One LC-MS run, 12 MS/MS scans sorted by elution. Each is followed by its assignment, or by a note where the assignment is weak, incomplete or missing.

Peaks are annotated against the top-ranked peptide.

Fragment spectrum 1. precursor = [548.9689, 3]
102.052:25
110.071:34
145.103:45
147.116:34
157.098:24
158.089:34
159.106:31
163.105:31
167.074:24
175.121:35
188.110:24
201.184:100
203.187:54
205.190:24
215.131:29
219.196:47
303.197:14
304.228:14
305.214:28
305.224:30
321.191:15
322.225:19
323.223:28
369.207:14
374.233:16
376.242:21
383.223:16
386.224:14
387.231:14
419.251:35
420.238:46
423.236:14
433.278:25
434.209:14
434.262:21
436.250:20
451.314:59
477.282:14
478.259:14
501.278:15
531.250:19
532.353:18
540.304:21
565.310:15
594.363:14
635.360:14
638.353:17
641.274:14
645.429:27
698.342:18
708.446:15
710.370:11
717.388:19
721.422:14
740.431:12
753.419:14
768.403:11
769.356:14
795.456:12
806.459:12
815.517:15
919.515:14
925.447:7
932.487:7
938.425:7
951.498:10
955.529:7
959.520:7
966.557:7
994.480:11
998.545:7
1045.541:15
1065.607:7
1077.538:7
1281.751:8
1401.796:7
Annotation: -
Top hit: no peptide assigned

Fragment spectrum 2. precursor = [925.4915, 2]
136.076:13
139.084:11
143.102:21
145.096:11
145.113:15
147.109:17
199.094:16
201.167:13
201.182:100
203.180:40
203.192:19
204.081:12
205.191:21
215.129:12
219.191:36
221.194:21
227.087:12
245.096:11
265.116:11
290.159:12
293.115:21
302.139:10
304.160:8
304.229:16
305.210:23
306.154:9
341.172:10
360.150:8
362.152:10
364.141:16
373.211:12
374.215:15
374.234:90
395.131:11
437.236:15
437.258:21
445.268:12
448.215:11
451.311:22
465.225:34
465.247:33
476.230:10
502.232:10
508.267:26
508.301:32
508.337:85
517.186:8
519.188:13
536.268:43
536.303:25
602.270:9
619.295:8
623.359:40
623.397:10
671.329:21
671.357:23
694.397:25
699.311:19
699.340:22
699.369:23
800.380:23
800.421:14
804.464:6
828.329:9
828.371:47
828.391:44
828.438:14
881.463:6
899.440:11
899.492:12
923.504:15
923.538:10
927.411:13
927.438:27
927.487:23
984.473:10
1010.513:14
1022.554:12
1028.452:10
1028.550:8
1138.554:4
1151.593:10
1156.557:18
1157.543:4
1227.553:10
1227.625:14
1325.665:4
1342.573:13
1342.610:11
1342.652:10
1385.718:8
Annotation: y1 +K(itraq8) at 451.31, y2 +G at 508.34, b1 +(itraq8)-C(cam) at 465.25, b3 +AY at 699.34, b4 +E at 828.39, b5 +V at 927.44, b7 +TQ at 1156.56, y5-17 at 804.46, b7-18 at 1138.55, a3 at 671.36, imm Y at 136.08, whole tag at 305.21
Top hit: (itraq8)-C(cam)AYEVTQANGK(itraq8) at M+1 [medium, 80%]

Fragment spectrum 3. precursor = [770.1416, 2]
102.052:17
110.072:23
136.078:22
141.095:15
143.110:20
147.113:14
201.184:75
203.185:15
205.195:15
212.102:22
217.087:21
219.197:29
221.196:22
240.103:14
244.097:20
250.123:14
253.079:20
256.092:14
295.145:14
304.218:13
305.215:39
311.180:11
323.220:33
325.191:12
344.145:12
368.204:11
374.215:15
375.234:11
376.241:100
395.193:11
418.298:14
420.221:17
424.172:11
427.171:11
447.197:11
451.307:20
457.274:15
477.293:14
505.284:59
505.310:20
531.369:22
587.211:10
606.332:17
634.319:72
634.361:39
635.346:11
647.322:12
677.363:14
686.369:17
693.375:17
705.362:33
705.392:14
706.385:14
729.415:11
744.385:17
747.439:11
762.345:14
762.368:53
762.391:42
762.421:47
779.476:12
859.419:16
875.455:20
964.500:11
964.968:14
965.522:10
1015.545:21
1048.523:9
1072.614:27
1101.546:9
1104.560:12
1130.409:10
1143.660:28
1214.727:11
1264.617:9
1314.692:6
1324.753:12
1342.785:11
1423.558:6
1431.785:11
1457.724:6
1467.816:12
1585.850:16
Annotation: -
Top hit: none found

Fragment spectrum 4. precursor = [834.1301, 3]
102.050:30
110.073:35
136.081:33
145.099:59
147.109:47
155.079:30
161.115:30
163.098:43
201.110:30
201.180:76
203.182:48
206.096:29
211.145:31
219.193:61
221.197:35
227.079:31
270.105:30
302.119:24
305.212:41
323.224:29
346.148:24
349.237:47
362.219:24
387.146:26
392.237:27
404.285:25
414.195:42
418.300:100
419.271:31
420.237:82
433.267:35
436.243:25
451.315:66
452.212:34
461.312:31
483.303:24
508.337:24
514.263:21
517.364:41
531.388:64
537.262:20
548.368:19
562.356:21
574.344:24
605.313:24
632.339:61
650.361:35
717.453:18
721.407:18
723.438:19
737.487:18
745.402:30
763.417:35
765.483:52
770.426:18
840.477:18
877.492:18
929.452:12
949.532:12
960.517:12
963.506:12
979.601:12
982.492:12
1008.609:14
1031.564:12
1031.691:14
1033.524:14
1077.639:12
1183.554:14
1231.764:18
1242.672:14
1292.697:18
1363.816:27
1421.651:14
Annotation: -
Top hit: no confident match

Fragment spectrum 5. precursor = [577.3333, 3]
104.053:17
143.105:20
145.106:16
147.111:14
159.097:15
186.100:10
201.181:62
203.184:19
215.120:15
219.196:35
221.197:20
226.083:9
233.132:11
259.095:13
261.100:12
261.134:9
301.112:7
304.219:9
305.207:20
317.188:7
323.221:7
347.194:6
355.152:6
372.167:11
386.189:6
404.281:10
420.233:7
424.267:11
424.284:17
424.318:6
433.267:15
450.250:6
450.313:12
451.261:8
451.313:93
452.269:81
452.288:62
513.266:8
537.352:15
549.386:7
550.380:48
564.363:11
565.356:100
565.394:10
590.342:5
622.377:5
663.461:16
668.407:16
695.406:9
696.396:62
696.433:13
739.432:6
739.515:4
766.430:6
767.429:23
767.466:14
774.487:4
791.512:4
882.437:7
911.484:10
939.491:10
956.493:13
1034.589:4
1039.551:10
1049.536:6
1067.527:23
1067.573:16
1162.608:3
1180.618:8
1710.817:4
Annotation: -
Top hit: unknown

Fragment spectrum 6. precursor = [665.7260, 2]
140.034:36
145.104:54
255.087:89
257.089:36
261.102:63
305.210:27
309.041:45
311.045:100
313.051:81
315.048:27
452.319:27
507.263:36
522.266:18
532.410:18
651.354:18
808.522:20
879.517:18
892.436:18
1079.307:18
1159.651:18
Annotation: -
Top hit: no peptide assigned

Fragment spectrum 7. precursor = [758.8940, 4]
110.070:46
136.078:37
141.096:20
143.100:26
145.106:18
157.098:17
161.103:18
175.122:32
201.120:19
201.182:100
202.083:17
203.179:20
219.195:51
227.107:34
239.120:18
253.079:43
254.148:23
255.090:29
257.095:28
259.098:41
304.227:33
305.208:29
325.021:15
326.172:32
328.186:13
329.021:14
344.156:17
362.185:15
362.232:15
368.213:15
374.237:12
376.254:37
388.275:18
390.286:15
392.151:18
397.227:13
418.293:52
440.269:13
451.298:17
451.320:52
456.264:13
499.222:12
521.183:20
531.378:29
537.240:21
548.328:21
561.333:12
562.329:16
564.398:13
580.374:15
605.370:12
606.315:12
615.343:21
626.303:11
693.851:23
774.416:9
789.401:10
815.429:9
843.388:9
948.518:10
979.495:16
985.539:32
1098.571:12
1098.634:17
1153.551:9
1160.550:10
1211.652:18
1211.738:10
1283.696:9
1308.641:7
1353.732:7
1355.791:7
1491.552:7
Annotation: -
Top hit: unassigned

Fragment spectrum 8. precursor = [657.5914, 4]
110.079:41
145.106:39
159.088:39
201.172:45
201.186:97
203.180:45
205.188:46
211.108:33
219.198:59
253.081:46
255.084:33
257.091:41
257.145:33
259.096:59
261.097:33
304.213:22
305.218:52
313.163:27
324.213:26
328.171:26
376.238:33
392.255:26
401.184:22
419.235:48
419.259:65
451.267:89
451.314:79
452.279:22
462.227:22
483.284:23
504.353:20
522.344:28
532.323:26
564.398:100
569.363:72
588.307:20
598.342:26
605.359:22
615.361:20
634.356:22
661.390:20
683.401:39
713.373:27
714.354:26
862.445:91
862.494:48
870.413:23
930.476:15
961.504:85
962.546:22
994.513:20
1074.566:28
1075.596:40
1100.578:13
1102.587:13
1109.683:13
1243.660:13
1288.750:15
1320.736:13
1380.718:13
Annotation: -
Top hit: no reliable match

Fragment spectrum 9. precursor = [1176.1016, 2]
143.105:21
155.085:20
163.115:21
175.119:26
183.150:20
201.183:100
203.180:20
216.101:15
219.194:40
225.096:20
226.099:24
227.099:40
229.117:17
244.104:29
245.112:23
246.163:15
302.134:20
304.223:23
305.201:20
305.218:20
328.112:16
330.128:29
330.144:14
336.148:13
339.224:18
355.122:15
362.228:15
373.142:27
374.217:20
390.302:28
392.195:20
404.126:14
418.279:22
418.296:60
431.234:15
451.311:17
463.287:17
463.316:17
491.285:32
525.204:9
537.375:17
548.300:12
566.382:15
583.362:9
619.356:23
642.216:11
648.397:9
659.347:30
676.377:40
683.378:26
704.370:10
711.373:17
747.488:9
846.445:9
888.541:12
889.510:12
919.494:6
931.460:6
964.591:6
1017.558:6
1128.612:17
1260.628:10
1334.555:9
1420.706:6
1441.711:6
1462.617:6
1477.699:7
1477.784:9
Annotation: -
Top hit: unidentified

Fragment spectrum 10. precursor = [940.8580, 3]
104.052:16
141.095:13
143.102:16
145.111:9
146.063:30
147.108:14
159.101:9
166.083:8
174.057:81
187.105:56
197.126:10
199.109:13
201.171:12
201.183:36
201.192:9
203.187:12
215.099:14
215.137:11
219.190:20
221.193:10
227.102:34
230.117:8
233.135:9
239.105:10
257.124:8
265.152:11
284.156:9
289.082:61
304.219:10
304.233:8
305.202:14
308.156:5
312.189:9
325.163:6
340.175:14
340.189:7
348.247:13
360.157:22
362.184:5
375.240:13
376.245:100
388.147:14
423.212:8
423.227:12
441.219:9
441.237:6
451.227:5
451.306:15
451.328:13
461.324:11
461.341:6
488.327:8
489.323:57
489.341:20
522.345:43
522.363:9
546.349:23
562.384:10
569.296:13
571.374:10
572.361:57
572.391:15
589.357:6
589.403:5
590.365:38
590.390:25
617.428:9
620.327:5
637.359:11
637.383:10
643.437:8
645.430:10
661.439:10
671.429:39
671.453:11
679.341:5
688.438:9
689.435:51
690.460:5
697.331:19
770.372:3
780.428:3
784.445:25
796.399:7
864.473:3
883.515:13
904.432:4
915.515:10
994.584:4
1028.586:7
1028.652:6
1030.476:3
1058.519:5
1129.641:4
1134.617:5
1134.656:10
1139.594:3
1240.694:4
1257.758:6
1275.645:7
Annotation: -
Top hit: unidentified

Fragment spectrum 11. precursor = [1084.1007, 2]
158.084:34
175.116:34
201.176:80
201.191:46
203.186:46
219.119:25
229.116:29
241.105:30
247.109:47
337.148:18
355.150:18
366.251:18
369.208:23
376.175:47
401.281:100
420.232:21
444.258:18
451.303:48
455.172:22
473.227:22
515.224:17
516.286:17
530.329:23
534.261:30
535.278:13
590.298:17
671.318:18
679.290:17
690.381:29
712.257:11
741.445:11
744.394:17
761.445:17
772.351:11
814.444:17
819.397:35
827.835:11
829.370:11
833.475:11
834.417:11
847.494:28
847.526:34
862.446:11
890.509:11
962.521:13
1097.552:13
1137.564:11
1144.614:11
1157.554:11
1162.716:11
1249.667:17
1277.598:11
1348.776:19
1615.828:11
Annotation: -
Top hit: unidentified

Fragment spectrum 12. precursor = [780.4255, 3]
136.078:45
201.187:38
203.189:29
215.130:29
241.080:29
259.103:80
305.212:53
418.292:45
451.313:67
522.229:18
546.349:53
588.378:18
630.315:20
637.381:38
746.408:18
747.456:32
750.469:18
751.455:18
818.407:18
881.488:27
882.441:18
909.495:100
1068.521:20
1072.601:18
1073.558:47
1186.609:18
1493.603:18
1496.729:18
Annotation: y1 +K(itraq8) at 451.31, y3 +AD at 637.38, y4 +L at 750.47, b1 +(itraq8)-L at 418.29, b2 +Q at 546.35, b5 +EAY at 909.50, imm Y at 136.08, whole tag at 305.21
Top hit: (itraq8)-LQEAYYIFQELADK(itraq8) [fairly high, 85%]

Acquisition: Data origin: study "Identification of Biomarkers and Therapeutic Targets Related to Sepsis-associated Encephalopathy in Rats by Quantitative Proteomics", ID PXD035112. In terms of species, the sample is from Rattus norvegicus. Sample conditions: strain: Sprague-Dawley; material: whole brain tissue; time: 24 h after surgery; mixed groups: cecal ligation and puncture sepsis and sham surgery. Proteolysis was carried out with trypsin. Data acquired on TripleTOF 5600.